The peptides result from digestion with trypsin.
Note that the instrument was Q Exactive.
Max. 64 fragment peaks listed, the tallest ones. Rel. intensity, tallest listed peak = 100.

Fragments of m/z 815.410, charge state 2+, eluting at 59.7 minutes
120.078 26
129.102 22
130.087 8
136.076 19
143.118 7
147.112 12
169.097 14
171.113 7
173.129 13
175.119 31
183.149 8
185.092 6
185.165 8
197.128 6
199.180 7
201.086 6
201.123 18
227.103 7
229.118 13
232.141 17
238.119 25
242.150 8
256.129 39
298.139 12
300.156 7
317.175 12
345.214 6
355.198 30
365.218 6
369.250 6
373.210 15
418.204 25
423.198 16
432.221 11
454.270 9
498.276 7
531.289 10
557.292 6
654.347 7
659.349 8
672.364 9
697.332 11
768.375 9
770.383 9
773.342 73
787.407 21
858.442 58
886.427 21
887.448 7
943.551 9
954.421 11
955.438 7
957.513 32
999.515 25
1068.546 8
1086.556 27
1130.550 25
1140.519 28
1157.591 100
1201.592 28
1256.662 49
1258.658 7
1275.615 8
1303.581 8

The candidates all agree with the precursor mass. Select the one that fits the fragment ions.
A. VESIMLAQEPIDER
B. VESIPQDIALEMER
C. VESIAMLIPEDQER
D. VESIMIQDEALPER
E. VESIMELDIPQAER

Candidate C: VESIAMLIPEDQER. Match counts for b and y ions: 4 for A, 4 for B, 8 for C, 3 for D and 3 for E.

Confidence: 0.99
Interpreted peaks: y1 = 175.119, a2 = 201.123, b2 = 229.118, b3-H2O = 298.139, y3 = 432.221, y6 = 773.342, y7 = 886.427, y8 = 999.515, y9 = 1130.550, y10 = 1201.592